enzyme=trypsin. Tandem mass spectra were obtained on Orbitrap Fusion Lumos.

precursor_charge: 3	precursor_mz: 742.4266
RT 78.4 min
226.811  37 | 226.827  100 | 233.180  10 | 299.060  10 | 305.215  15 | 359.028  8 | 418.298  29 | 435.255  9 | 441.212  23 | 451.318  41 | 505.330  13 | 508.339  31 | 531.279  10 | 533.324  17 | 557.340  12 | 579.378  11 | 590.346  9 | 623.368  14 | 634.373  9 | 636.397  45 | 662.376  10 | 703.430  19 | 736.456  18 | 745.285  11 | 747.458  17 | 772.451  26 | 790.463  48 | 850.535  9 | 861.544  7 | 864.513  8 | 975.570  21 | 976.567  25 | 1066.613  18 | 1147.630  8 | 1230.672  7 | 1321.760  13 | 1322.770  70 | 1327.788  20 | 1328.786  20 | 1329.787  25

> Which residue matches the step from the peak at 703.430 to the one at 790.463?
Delta = 87.033; match: serine (S) (residue mass 87.032).

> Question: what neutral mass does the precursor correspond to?
Taking the proton mass 1.00728 off the m/z and then multiplying by 3 gives 2224.258 Da.

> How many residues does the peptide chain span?
It contains 15 residues.

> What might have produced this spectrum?
  [TMTpro]-LN[Deamidated]GISPPYTIEVGQK[TMTpro] | 99%

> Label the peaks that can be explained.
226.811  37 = none | 226.827  100 = none | 233.180  10 = none | 299.060  10 = none | 305.215  15 = whole tag | 359.028  8 = none | 418.298  29 = b1 | 435.255  9 = none | 441.212  23 = none | 451.318  41 = y1 | 505.330  13 = a2 | 508.339  31 = none | 531.279  10 = none | 533.324  17 = b2 | 557.340  12 = none | 579.378  11 = y2 | 590.346  9 = b3 | 623.368  14 = none | 634.373  9 = none | 636.397  45 = y3 | 662.376  10 = none | 703.430  19 = b4 | 736.456  18 = none | 745.285  11 = none | 747.458  17 = none | 772.451  26 = b5-H2O | 790.463  48 = b5 | 850.535  9 = none | 861.544  7 = none | 864.513  8 = y5 | 975.570  21 = none | 976.567  25 = none | 1066.613  18 = none | 1147.630  8 = b8 | 1230.672  7 = b9-H2O | 1321.760  13 = none | 1322.770  70 = none | 1327.788  20 = none | 1328.786  20 = none | 1329.787  25 = none

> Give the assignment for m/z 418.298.
The peak at m/z 418.298 is the ion b1, which here means the first residue (L), charge 1+.

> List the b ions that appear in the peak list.
b1, b2, b3, b4, b5 and b8.